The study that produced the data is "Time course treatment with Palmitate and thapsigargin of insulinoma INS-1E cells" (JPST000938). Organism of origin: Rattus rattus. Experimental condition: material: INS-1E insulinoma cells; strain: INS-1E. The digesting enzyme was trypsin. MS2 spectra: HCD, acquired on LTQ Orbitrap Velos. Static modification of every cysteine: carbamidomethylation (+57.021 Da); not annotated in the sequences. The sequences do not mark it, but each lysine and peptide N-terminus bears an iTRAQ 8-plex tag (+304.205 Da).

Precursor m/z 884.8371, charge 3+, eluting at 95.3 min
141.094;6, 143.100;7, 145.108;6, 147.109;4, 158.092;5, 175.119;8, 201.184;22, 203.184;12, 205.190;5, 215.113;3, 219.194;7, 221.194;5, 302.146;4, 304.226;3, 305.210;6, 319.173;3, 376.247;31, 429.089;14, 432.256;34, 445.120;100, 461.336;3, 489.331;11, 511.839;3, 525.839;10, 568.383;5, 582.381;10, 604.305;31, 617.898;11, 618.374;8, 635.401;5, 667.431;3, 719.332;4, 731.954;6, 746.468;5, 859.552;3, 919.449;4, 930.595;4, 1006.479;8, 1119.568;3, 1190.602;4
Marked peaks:
ion	m/z
y1	175.119
y3	319.173
y4	432.256
y6	604.305
y7	719.332
y9	919.449
y10	1006.479
y11	1119.568
y12	1190.602
b1	376.247
b2	489.331
b3	618.374
b4(2+)	525.839
b5(2+)	582.381
b6(2+)	617.898
b7(2+)	667.431
b8(2+)	731.954
y1-NH3	158.092
y2-NH3	215.113
y3-NH3	302.146
a2	461.336
int. EKLA	746.468
tag ion	305.210
Ranked matches:
1) AIEKLAVEALSSLDGDLSGR	confident, 99%
Mods: only the fixed ones
Monoisotopic mass: 2651.4955 Da
Precursor error: -2.3 ppm
Explained intensity: 50%
Backbone bonds with an ion: 16 of 19
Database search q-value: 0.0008
Source protein: Creatine kinase B-type (Ckb, P07335)
Measured neutral mass: 2651.489 Da